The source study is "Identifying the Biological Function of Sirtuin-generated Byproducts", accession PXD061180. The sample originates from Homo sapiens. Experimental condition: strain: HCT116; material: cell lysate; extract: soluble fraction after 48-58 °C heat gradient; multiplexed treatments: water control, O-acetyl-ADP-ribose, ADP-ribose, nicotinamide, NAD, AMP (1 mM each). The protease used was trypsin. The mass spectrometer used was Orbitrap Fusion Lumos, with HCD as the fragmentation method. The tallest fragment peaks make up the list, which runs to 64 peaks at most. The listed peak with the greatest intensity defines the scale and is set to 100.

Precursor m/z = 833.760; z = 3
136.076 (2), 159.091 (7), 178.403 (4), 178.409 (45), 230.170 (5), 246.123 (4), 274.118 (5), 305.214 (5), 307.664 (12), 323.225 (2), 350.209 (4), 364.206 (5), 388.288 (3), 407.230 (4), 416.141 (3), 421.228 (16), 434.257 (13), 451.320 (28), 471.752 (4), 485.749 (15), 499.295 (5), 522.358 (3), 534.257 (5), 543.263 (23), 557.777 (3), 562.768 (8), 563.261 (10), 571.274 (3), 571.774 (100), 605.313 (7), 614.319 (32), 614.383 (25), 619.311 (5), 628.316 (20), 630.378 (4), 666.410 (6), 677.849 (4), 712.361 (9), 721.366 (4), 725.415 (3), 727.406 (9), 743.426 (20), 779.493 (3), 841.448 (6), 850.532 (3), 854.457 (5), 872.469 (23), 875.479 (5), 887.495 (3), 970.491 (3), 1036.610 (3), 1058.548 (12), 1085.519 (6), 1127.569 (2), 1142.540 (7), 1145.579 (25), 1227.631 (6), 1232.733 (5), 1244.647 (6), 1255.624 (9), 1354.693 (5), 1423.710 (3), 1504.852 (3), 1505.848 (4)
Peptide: [TMTpro]-GHDLNEDGLVSWEEYK[TMTpro] (0.99)
Mods: a TMTpro tag on the N-terminus and a TMTpro tag on K16
Calculated monoisotopic mass: 2498.2575 Da
Intensity explained: 79%
Measured neutral mass: 2498.258 Da
Residues the ladder does not order: G1-H2
Identified fragments: 136.076 [Imm-Y]; 159.091 [Imm-W]; 246.123 [int. SW-CO]; 274.118 [int. SW]; 305.214 [cleaved tag]; 307.664 [b3(2+)]; 364.206 [b4(2+)]; 416.141 [int. NEDG]; 421.228 [b5(2+)]; 451.320 [y1]; 485.749 [b6(2+)]; 499.295 [b2]; 534.257 [b7-H2O(2+)]; 543.263 [b7(2+)]; 562.768 [b8-H2O(2+)]; 563.261 [b8-NH3(2+)]; 571.774 [b8(2+)]; 614.319 [b3]; 614.383 [y2]; 619.311 [b9-H2O(2+)]; 628.316 [b9(2+)]; 677.849 [b10(2+)]; 712.361 [b11-H2O(2+)]; 721.366 [b11(2+)]; 725.415 [y3-H2O]; 727.406 [b4]; 743.426 [y3]; 841.448 [b5]; 854.457 [y4-H2O]; 872.469 [y4]; 970.491 [b6]; 1058.548 [y5]; 1085.519 [b7]; 1127.569 [y6-H2O]; 1142.540 [b8]; 1145.579 [y6]; 1227.631 [y7-NH3]; 1244.647 [y7]; 1255.624 [b9]; 1354.693 [b10]; 1423.710 [b11-H2O]